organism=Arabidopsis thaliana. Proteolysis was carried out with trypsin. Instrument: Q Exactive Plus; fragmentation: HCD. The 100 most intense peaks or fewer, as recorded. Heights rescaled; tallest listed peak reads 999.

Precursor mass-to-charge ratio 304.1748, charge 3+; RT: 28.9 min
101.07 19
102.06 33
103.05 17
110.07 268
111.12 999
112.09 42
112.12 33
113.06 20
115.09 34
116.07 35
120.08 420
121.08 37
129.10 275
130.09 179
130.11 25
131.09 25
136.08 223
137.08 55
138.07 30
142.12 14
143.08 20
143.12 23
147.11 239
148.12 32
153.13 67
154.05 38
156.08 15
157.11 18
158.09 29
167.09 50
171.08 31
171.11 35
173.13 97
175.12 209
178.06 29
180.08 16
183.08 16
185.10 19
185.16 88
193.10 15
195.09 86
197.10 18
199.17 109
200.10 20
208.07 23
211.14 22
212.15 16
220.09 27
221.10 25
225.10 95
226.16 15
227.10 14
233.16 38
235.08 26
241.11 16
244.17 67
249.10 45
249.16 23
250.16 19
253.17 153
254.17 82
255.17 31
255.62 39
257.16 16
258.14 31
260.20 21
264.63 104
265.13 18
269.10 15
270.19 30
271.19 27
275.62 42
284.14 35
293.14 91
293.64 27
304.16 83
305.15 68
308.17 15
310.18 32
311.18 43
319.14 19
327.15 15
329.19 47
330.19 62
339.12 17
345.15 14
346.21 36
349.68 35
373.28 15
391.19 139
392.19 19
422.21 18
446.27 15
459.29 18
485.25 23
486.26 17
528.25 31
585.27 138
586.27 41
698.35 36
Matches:
- VILGHSER (98%)
Modified residues: none
Elemental formula: C39H67N13O12
Calculated monoisotopic mass: 909.5032 Da
Precursor error: -0.7 ppm
Share of listed intensity explained: 23%
Bonds covered: 5 of 7
Observed mass: 909.503 Da
Cleavage: one end was not made by the enzyme
Matched peaks:
- immonium E, 102.06
- immonium H, 110.07
- immonium R-NH3, 112.09
- y1-H2O, 157.11
- y1-NH3, 158.09
- y1, 175.12
- a2, 185.16
- y4-H2O++, 255.62
- y4++, 264.63
- y4++ iso1, 265.13
- y5-H2O++, 284.14
- y5++, 293.14
- y5++ iso1, 293.64
- internal-LGH, 308.17
- y6++, 349.68
- y3, 391.19
- y3 iso1, 392.19
- y4, 528.25
- y5, 585.27
- y5 iso1, 586.27
- y6, 698.35